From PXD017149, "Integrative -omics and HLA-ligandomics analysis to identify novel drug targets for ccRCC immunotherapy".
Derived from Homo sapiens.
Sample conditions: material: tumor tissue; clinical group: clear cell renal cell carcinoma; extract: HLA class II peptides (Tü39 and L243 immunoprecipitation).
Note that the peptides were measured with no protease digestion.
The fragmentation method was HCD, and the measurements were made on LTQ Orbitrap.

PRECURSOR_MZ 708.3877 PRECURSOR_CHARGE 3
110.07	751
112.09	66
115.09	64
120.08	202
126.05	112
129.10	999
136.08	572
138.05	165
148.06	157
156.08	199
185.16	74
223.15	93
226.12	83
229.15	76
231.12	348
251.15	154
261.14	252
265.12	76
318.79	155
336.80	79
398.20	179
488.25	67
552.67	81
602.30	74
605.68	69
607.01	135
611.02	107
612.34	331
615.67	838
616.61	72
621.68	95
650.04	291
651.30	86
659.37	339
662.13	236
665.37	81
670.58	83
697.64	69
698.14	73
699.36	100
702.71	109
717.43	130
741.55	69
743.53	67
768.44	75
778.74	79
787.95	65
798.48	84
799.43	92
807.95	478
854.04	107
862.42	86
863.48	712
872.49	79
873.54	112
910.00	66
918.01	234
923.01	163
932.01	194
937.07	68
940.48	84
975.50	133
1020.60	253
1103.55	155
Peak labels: imm. H (110.07) | imm. R-17 (112.09) | imm. Y (136.08) | y1 (148.06) | y2 (261.14) | a2 (265.12) | y3 (398.20) | b7^2 (488.25) | y15^3 (611.02) | b5 (699.36) | precursor-17^3 (702.71) | b13^2 (799.43) | b6 (862.42) | b14^2 (863.48) | b15-18^2 (923.01) | b15^2 (932.01) | b7 (975.50) | y9 (1020.60) | b8 (1103.55)
Match: YEHRIYLQPGRLAKHLE, 99%
Chemical formula: C97H151N29O25 | Calculated monoisotopic mass: 2122.1436 Da | Mass error: -1.1 ppm | Explained intensity: 36% | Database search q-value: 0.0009 | Protein match: Inter-alpha-trypsin inhibitor heavy chain H2 (ITIH2, P19823) | Residues the ladder does not order: Y1-E2, H3-I5, P9-A13